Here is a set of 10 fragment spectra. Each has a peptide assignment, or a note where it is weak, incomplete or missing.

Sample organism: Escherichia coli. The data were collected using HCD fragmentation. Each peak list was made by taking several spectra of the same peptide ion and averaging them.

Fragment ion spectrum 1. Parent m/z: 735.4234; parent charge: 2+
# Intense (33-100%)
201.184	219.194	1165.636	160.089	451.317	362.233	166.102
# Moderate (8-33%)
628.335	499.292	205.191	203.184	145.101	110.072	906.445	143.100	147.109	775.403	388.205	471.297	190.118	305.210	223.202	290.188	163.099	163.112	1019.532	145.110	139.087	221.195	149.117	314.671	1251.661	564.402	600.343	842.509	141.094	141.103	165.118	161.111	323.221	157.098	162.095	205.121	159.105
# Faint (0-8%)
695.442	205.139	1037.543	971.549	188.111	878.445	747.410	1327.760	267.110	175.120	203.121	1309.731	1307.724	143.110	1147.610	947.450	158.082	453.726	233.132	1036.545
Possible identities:
  (itraq8)-GHEFMLK(itraq8) | 99%
Mods: an iTRAQ 8-plex tag on the N-terminus and an iTRAQ 8-plex tag on K7; Protein's organism: Escherichia coli; Order not shown by the fragments: none
What each peak is: 110.072: immonium H, 305.210: whole tag, 362.233: b1, 388.205: b4²⁺, 451.317: y1, 453.726: b5²⁺, 471.297: a2, 499.292: b2, 564.402: y2, 600.343: a3, 628.335: b3, 695.442: y3, 747.410: a4, 775.403: b4, 842.509: y4, 878.445: a5, 906.445: b5, 971.549: y5, 1019.532: b6

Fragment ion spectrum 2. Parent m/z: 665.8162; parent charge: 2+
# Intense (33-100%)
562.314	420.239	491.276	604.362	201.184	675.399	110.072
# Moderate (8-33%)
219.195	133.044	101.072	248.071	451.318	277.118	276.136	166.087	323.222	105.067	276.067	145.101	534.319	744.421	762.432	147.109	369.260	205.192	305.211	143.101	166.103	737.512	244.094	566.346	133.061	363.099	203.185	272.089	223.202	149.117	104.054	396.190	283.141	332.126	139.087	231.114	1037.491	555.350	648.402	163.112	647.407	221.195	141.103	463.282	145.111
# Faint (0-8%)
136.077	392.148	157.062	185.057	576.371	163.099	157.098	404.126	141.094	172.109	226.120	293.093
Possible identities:
  (itraq8)-DAALSC(cam)DQF | 99%
Mods: an iTRAQ 8-plex tag on the N-terminus and carbamidomethylation on C6; Protein's organism: Escherichia coli; Order not shown by the fragments: C6-D7
What each peak is: 101.072: immonium Q, 133.044: immonium C(cam), 166.087: y1, 276.136: y2-H2O, 277.118: y2-NH3, 305.211: whole tag, 363.099: SC(cam)D internal, 392.148: y3-NH3, 404.126: C(cam)DQ internal, 420.239: b1, 463.282: a2, 491.276: b2, 534.319: a3, 562.314: b3, 647.407: a4, 675.399: b4, 744.421: b5-H2O, 762.432: b5, 1037.491: b7

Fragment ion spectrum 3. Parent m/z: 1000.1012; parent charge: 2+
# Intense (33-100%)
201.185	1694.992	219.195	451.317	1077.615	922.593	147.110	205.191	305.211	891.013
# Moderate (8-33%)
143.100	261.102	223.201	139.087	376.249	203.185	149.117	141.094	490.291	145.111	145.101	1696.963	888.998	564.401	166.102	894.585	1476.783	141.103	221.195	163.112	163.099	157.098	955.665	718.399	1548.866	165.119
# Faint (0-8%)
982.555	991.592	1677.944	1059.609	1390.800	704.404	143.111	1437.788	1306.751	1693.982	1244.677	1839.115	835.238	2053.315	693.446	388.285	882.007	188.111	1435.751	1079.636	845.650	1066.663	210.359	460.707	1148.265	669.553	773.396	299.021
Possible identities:
  (itraq8)-ANK(itraq8)PSAEELK(itraq8) | 99%
Mods: an iTRAQ 8-plex tag on the N-terminus, an iTRAQ 8-plex tag on K3 and an iTRAQ 8-plex tag on K10; Protein's organism: Escherichia coli; Order not shown by the fragments: P4-E7
What each peak is: 305.211: whole tag, 376.249: b1, 451.317: y1, 490.291: b2, 564.401: y2, 693.446: y3, 718.399: b8²⁺, 894.585: a3, 922.593: b3, 991.592: prec-NH3²⁺, 1059.609: y7-H2O, 1077.615: y7, 1306.751: b7, 1548.866: b9

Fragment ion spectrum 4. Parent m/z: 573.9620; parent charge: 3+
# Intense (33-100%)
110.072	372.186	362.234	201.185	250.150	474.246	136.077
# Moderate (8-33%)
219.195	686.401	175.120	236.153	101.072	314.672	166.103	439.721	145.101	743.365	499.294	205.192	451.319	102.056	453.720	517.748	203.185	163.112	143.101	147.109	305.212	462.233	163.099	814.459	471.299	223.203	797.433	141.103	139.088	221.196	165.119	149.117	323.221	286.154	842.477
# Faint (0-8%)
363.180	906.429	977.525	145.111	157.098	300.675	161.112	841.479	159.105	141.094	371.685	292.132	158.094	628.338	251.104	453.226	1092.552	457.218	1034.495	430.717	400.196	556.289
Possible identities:
  (itraq8)-GHEDYQIVGNQR | 99%
Mods: an iTRAQ 8-plex tag on the N-terminus; Protein's organism: Escherichia coli; Order not shown by the fragments: I7-V8, G9-Q11
What each peak is: 101.072: immonium Q, 102.056: immonium E, 110.072: immonium H, 136.077: immonium Y, 157.098: VG internal, 158.094: y1-NH3, 175.120: y1, 250.150: b2²⁺, 286.154: y2-NH3, 292.132: YQ internal, 305.212: whole tag, 314.672: b3²⁺, 362.234: b1, 363.180: b4-H2O²⁺, 372.186: b4²⁺, 400.196: y3-NH3, 453.720: b5²⁺, 457.218: y4-NH3, 471.299: a2, 474.246: y4, 499.294: b2, 517.748: b6²⁺, 556.289: y5-NH3, 628.338: b3, 686.401: y6, 743.365: b4, 797.433: y7-NH3, 814.459: y7, 906.429: b5, 977.525: y8, 1034.495: b6, 1092.552: y9

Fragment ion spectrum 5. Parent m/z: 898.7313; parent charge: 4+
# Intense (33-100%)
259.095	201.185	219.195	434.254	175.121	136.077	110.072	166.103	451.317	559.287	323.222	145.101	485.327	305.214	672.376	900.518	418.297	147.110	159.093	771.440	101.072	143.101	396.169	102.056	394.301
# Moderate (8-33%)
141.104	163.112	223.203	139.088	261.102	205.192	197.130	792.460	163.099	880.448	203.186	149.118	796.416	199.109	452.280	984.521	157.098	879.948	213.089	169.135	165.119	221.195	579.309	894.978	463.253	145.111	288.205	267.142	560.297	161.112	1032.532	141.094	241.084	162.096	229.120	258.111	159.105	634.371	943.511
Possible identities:
  (itraq8)-EPPDTVVLGC(cam)THFPLLQEELLQVLPEGTR | 90%
Mods: an iTRAQ 8-plex tag on the N-terminus and carbamidomethylation on C10; Protein's organism: Escherichia coli; Order not shown by the fragments: P2-V6, V7-L15, L16-Q22, P25-T28
What each peak is: 101.072: immonium Q, 102.056: immonium E, 110.072: immonium H, 175.121: y1, 305.214: whole tag, 434.254: b1, 559.287: y5, 560.297: y5 M+1, 672.376: y6, 771.440: y7, 943.511: b6, 984.521: b15²⁺

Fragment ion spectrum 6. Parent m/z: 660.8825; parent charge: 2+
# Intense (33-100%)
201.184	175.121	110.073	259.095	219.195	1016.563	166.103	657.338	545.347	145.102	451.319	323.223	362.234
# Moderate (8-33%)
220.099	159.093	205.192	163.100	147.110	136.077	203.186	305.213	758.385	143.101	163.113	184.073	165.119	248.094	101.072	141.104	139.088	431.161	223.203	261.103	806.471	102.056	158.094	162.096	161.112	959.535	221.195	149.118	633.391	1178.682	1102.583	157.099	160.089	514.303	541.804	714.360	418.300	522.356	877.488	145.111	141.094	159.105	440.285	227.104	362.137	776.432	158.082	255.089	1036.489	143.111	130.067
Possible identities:
  (itraq8)-GWLDTVAVR | 99%
Mods: an iTRAQ 8-plex tag on the N-terminus; Protein's organism: Escherichia coli; Order not shown by the fragments: W2-D4, V6-V8
What each peak is: 158.094: y1-NH3, 159.093: immonium W, 175.121: y1, 305.213: whole tag, 362.234: b1, 545.347: y5, 776.432: b4, 877.488: b5, 959.535: y8

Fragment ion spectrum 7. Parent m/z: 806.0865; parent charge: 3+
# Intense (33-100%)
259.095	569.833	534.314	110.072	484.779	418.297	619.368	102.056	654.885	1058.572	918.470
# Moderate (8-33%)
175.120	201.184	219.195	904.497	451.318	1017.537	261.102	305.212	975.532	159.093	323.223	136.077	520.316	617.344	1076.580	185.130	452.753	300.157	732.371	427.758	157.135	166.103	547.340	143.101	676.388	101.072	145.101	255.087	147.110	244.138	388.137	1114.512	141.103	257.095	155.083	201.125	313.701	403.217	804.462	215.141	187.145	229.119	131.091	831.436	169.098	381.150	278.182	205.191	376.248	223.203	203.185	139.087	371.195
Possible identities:
  (itraq8)-IEEEVATILAGFGHGEGHVF | 90%
Mods: an iTRAQ 8-plex tag on the N-terminus; Protein's organism: Escherichia coli; Order not shown by the fragments: E4-V5, A10-F20
What each peak is: 102.056: immonium E, 110.072: immonium H, 305.212: whole tag, 418.297: b1, 547.340: b2, 676.388: b3, 904.497: b5, 975.532: b6, 1058.572: b7-H2O, 1076.580: b7, 1114.512: y11

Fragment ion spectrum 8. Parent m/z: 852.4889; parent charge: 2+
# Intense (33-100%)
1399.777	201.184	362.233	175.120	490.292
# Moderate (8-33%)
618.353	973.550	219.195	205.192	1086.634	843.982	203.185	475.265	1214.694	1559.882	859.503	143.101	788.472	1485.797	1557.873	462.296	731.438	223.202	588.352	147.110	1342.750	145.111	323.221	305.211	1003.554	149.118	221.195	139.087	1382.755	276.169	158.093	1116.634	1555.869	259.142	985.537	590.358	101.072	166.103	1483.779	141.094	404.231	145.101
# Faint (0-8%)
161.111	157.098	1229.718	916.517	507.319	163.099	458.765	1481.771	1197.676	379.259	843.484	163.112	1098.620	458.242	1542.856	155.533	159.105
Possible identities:
  (itraq8)-GQQLNASIIAQTR | 99%
Mods: an iTRAQ 8-plex tag on the N-terminus; Order not shown by the fragments: none
What each peak is: 101.072: immonium Q, 158.093: y1-NH3, 175.120: y1, 259.142: y2-NH3, 276.169: y2, 305.211: whole tag, 362.233: b1, 404.231: y3, 458.242: y4-NH3, 462.296: a2, 475.265: y4, 490.292: b2, 588.352: y5, 590.358: a3, 618.353: b3, 731.438: b4, 788.472: y7, 843.484: prec-H2O²⁺, 843.982: prec-NH3²⁺, 859.503: y8, 916.517: b6, 973.550: y9, 985.537: b7-H2O, 1003.554: b7, 1086.634: y10, 1098.620: b8-H2O, 1116.634: b8, 1197.676: y11-NH3, 1214.694: y11, 1229.718: b9, 1342.750: y12

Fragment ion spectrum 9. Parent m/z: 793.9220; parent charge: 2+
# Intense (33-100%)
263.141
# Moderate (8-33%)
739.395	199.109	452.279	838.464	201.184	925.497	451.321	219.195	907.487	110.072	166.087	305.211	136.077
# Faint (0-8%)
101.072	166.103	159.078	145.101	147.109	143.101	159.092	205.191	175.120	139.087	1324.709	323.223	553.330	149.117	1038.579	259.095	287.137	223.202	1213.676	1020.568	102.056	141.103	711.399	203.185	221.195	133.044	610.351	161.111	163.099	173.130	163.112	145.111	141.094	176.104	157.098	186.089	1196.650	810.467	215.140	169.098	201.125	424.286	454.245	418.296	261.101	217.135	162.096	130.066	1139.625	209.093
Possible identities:
  (itraq8)-FTGEVSLTGQPF | 99%
Mods: an iTRAQ 8-plex tag on the N-terminus; Protein's organism: Escherichia coli; Order not shown by the fragments: none
What each peak is: 101.072: immonium Q, 102.056: immonium E, 159.078: TG internal, 166.087: y1, 173.130: SL-CO internal, 186.089: GQ internal, 201.125: SL internal, 215.140: LT internal, 263.141: y2, 287.137: TGQ internal, 305.211: whole tag, 424.286: a1, 452.279: b1, 553.330: b2, 610.351: b3, 711.399: a4, 739.395: b4, 810.467: a5, 838.464: b5, 907.487: b6-H2O, 925.497: b6, 1020.568: b7-H2O, 1038.579: b7, 1139.625: b8, 1196.650: b9, 1324.709: b10

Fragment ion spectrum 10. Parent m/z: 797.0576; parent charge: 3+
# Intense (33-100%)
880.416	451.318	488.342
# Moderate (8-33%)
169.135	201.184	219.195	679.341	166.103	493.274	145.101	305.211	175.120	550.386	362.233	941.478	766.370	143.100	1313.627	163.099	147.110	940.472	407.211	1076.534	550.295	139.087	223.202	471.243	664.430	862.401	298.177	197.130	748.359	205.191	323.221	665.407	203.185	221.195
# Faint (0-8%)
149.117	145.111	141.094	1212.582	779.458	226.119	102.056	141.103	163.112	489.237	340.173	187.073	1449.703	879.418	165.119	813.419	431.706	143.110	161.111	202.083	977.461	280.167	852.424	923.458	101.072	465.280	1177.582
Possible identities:
  (itraq8)-GMGESNPVTGNTC(cam)DN(deam)VK(itraq8) | 60%
  (itraq8)-GMGESNPVTGN(deam)TC(cam)DNVK(itraq8) | 35%
Positional isomers that this scan does not fully resolve.
Protein's organism: Escherichia coli
What each peak is for the leading candidate: 102.056: immonium E, 169.135: PV-CO internal, 187.073: GE internal, 197.130: PV internal, 202.083: SN internal, 280.167: PVT-H2O internal, 298.177: PVT internal, 305.211: whole tag, 362.233: b1, 451.318: y1, 465.280: a2, 493.274: b2, 550.295: b3, 550.386: y2, 665.407: y3, 679.341: b4, 748.359: b5-H2O, 766.370: b5, 852.424: a6, 862.401: b6-H2O, 880.416: b6, 940.472: y5, 977.461: b7, 1076.534: b8, 1177.582: b9, 1212.582: y8, 1313.627: y9, 1449.703: b12